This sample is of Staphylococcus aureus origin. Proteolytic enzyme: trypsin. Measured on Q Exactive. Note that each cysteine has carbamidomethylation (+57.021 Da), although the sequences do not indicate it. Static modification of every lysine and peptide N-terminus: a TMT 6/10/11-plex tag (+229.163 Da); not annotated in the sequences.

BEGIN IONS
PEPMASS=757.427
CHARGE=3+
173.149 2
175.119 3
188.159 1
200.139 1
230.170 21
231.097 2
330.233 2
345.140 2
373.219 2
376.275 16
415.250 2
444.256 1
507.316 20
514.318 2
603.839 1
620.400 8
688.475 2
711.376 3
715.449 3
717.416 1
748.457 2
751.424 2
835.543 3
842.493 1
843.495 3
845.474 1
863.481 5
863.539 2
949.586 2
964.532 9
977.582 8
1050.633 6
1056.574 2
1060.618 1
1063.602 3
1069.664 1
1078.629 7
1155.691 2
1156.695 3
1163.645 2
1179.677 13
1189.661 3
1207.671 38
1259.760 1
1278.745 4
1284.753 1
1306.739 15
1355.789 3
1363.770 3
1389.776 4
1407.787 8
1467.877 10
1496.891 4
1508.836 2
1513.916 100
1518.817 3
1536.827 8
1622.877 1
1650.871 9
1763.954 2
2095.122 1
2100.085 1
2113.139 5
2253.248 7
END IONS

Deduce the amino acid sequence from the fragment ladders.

Precursor neutral mass is 2269.259 Da (m/z 757.427, charge state 3+).

y series, reading in from the C-terminus, initial value water plus a proton (19.018):
y1 376.275: +357.257 = K(+229.16)
y2 507.316: +131.041 = M
y3 620.400: +113.084 = L/I
y5 863.481: +243.081 = perhaps D + Q, or E + N, or G + W (order unknown)
y6 964.532: +101.051 = T
y7 1063.602: +99.070 = V
Last y -> MH+ (whole peptide): 1206.66 = an unresolved gap

b series, read from the N-terminus, starting from a proton (1.007):
b(n) 863.539: +862.532 = an unresolved gap
b(n) 977.582: +114.043 = N
b(n) 1078.629: +101.047 = T
b(n) 1207.671: +129.042 = E
b(n) 1306.739: +99.068 = V
b(n) 1407.787: +101.048 = T
b(n) 1536.827: +129.040 = E
b(n) 1650.871: +114.044 = N
b(n) 1763.954: +113.083 = L/I
From the last b ion to the whole peptide (MH+ - H2O): 488.30 = perhaps K(+229.16) + M (order unknown)

Sequence with mass gaps: [862.532 Da]NTEVTENLMK. L stands for leucine or isoleucine, which have the same mass.

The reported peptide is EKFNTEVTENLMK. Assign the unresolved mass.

(tmt)-EK(tmt)F weighs 862.532, for the gap of 862.532.
The whole peptide comes to 2269.260 Da, against 2269.259 measured.

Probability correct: 99%
Fragment matches: intact tag = 230.170 | internal TE = 231.097 | internal NTE = 345.140 | y1 = 376.275 | y2 = 507.316 | y3 = 620.400 | a2 = 688.475 | y4-NH3 = 717.416 | prec-H2O³⁺ = 751.424 | a3 = 835.543 | y5-H2O = 845.474 | y5 = 863.481 | b3 = 863.539 | a4 = 949.586 | y6 = 964.532 | b4 = 977.582 | a5 = 1050.633 | b5-H2O = 1060.618 | y7 = 1063.602 | b5 = 1078.629 | a6 = 1179.677 | b6-H2O = 1189.661 | b6 = 1207.671 | a7 = 1278.745 | b7 = 1306.739 | b8-H2O = 1389.776 | b8 = 1407.787 | a9 = 1508.836 | b9-H2O = 1518.817 | b9 = 1536.827 | a10 = 1622.877 | b10 = 1650.871 | b11 = 1763.954